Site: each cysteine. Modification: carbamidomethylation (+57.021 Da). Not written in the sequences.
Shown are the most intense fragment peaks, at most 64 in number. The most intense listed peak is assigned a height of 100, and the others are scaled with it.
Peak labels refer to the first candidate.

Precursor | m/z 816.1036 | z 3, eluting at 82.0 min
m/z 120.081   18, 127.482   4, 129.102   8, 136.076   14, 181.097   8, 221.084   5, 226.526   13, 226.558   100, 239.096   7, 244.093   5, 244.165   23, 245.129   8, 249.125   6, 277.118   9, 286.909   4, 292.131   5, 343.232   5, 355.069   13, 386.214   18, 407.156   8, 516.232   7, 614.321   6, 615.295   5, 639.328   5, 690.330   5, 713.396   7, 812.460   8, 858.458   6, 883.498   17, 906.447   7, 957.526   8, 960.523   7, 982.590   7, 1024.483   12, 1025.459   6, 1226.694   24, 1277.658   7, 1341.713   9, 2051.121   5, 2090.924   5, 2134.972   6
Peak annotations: 120.081 -> imm F, 129.102 -> y(1)-H2O+, 244.165 -> y(2)+, 249.125 -> a(2)+, 277.118 -> b(2)+, 343.232 -> y(3)+, 858.458 -> y(8)+, 957.526 -> y(9)+, 1024.483 -> b(9)+, 1226.694 -> y(12)+
Ranking:
- FEQGSPHLQPVGLVVDVSDVVPK	90%
Chemical formula: C111H176N28O34
Calculated mass: 2445.2904 Da
Precursor mass error: -0.6 ppm
Intensity explained: 27%
Source protein: Uncharacterized protein (FOMPIDRAFT_1024014, S8FED1)
Residues: 136-158
Neutral mass: 2445.289 Da
Order not fixed by the main ion series: F1-E2, Q3-Q9, P10-V11, G12-V14, D16-V20, P22-K23
Probably mixed in: YQDPFVAVVIDPNR, charge 2, m/z 816.92; its peaks: 292.131 -> b(2)+, 386.214 -> y(3)+, 407.156 -> b(3)+, 614.321 -> y(5)+, 713.396 -> y(6)+, 812.460 -> y(7)+, 883.498 -> y(8)+, 1341.713 -> y(12)+

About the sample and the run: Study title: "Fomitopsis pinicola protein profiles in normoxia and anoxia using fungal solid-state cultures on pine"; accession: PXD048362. Sample organism: Fomitopsis pinicola. Proteins run briefly into SDS-PAGE, excised as a single band, trypsin digested; peptides analysed by LC-MS/MS on an Orbitrap (Q-Exactive HF / Exploris 480). Peptides were produced with trypsin as the protease. Data acquired on Orbitrap Exploris 480.